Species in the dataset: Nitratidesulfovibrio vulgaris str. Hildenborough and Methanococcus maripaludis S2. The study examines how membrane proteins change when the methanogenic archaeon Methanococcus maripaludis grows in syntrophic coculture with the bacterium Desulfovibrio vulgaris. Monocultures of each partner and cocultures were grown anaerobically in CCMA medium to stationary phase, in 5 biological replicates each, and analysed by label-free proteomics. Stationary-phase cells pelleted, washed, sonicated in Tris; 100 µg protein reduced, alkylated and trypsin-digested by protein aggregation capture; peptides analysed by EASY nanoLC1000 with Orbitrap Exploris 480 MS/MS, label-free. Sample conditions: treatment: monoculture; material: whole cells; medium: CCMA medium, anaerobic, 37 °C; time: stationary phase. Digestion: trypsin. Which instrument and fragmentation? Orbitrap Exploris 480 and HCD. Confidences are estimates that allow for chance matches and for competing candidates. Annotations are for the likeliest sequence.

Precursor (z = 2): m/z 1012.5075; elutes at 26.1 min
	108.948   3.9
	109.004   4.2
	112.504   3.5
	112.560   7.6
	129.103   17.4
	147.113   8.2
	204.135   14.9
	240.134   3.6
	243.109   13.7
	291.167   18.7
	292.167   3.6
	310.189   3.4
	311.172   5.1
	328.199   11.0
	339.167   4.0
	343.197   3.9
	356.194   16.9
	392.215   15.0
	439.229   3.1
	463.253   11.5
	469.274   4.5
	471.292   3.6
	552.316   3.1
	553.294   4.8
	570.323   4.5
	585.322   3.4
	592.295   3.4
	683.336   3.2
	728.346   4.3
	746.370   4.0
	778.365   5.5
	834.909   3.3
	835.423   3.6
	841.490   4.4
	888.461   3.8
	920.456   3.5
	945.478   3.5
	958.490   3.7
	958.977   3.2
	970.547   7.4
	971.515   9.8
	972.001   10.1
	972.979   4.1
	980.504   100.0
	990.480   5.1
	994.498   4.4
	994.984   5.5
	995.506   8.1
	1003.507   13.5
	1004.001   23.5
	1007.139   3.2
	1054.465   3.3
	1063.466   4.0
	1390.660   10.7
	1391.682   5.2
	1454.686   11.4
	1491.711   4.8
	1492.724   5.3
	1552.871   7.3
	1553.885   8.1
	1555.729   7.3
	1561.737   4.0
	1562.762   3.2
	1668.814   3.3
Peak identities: [(147.11, "y1 +K"), (204.14, "y2 +G"), (291.17, "y3 +S"), (392.22, "y4 +T"), (463.25, "y5 +A"), (592.30, "y6 +E"), (1054.47, "y10"), (1454.69, "y13 +PFR"), (1555.73, "y14 +T"), (778.37, "y14^2"), (1668.81, "y15 +I"), (834.91, "y15^2"), (243.11, "b3 +ANG"), (356.19, "b4 +L"), (469.27, "b5 +I"), (570.32, "b6 +T"), (970.55, "b9 +PFR"), (129.10, "y1-18"), (746.37, "y14-64^2"), (339.17, "b4-17"), (552.32, "b6-18"), (553.29, "b6-17"), (328.20, "a4"), (980.50, "prec-64^2"), (1003.51, "prec-18^2"), (1004.00, "prec-18^2+i")]
Best candidate: ANGLITPFRPM[Oxidation]SMEATSGK
Certainty: 55%
Lower-ranked matches: ANGLITPFRPMSM[Oxidation]EATSGK [45%]
Positional isomers that this scan does not fully resolve.
Protein: S-adenosylmethionine synthase (mat, P0CW63) | Residues: 294-312 | Species: Methanococcus maripaludis